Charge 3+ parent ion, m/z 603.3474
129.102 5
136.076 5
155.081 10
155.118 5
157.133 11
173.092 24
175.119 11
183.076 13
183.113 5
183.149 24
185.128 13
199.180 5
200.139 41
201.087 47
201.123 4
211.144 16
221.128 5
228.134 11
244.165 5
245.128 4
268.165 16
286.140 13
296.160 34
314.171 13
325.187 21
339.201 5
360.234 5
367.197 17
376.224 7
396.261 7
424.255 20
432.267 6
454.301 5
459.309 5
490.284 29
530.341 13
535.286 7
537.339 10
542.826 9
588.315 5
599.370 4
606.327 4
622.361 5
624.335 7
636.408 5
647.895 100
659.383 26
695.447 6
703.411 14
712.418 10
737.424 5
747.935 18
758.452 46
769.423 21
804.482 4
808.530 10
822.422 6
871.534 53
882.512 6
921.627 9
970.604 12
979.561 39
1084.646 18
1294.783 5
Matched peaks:
mz,ion
175.12,y1 +R
360.23,y2 +K(+57.02)
530.34,y4 +AV
659.38,y5 +E
758.45,y6 +V
871.53,y7 +I
970.60,y8 +V
1084.65,y9 +N
542.83,y9++
599.37,y10++ +L
1294.78,y11 +P
647.90,y11++
712.42,y12++ +E
747.94,y13++ +A
804.48,y14++ +I
201.09,b2 +EA
314.17,b3 +I
703.41,y12-H2O++
183.08,b2-H2O
296.16,b3-H2O
367.20,b4-H2O
173.09,a2
157.13,internal-AI-CO
183.15,internal-PL-CO
185.13,internal-AI
200.14,internal-LN-CO
211.14,internal-PL
228.13,internal-LN
325.19,internal-PLN
424.26,internal-PLNV
537.34,internal-PLNVI
636.41,internal-PLNVIV
Top hit: EAIAEPLNVIVEAVK(+57.02)R
Estimated confidence: fairly confident
Matched intensity: 71%
Bond coverage: 13 of 15
Neutral mass: 1807.020 Da

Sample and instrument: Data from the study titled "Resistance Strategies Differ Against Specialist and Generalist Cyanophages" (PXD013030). Sample details: organism: Synechococcus; treatment: cyanophage infection. For digestion, trypsin was used. Instrument = Q Exactive; fragmentation = HCD.